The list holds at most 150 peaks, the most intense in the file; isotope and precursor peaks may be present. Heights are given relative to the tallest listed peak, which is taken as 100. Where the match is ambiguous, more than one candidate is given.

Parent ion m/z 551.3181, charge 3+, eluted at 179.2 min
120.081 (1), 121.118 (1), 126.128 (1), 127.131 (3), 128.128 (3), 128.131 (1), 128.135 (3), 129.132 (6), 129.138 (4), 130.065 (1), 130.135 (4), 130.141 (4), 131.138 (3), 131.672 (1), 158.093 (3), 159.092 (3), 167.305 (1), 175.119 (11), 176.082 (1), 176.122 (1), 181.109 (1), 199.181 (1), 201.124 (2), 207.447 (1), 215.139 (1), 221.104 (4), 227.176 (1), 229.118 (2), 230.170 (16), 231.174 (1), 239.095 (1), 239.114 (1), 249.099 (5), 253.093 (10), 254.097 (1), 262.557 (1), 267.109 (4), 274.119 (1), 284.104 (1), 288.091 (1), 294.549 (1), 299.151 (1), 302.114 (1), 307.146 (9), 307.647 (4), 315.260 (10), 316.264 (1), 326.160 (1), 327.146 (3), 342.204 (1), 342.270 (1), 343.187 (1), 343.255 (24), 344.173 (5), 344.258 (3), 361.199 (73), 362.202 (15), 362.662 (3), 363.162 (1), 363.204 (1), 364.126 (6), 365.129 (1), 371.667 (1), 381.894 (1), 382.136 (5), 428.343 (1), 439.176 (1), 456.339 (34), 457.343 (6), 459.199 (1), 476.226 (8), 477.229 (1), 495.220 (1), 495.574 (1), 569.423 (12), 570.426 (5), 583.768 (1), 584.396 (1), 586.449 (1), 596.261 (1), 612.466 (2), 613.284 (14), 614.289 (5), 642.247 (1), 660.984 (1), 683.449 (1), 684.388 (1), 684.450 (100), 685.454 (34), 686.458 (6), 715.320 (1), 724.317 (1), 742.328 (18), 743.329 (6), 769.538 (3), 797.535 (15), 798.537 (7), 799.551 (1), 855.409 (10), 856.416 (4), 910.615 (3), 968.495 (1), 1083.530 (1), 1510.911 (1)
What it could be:
  (tmt)-ILLDILEHDWR	very strong, 99%
Modified residues: a TMT 6/10/11-plex tag on the N-terminus; Precursor error: +1.7 ppm; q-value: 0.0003; From protein: Caspase recruitment domain-containing protein 10 (CARD10, Q9BWT7); Taxon: Homo sapiens; Order not fixed by the main ion series: none
Fragment annotation:
  126.128 reporter
  127.131 reporter
  128.128 reporter
  128.131 reporter
  128.135 reporter
  129.132 reporter
  129.138 reporter
  130.135 reporter
  130.141 reporter
  131.138 reporter
  158.093 y1-NH3
  159.092 immonium W
  175.119 y1
  176.122 y1 13C
  199.181 int LL-CO
  201.124 int LD-CO
  227.176 int LL
  229.118 int LD
  230.170 intact tag
  231.174 intact tag 13C
  239.114 int EH-CO
  249.099 int EH-H2O
  253.093 int HD
  254.097 int HD 13C
  267.109 int EH
  274.119 int DW-CO
  302.114 int DW
  307.146 y4++
  307.647 y4++ 13C
  315.260 a1
  316.264 a1 13C
  342.204 int LLD
  343.187 y2-H2O
  343.255 b1
  344.173 y2-NH3
  344.258 b1 13C
  361.199 y2
  362.202 y2 13C
  362.662 y5-H2O++
  363.162 y5-H2O++ 13C
  363.204 y2 13C2
  364.126 int EHD-H2O
  365.129 int EHD-H2O 13C
  371.667 y5++
  382.136 int EHD
  428.343 a2
  439.176 int HDW
  456.339 b2
  457.343 b2 13C
  459.199 y3-NH3
  476.226 y3
  477.229 y3 13C
  495.220 int LEHD
  569.423 b3
  570.426 b3 13C
  596.261 y4-NH3
  613.284 y4
  614.289 y4 13C
  684.450 b4
  685.454 b4 13C
  686.458 b4 13C2
  724.317 y5-H2O
  742.328 y5
  743.329 y5 13C
  769.538 a5
  797.535 b5
  798.537 b5 13C
  855.409 y6
  856.416 y6 13C
  910.615 b6
  968.495 y7
  1083.530 y8

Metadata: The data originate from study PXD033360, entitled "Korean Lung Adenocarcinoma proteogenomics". The sample derives from Homo sapiens. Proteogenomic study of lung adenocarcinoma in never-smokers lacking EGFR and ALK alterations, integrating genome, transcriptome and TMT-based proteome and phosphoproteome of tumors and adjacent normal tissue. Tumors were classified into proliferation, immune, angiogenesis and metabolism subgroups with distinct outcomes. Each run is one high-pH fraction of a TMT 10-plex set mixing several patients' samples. Conditions of this sample: material: lung tissue; clinical group: never-smoker lung adenocarcinoma without EGFR or ALK alteration; extract: tryptic peptides, high-pH reversed-phase fraction, global proteome; fraction: 18. Protease used: trypsin. Spectra were acquired by HCD fragmentation; the instrument was Q Exactive.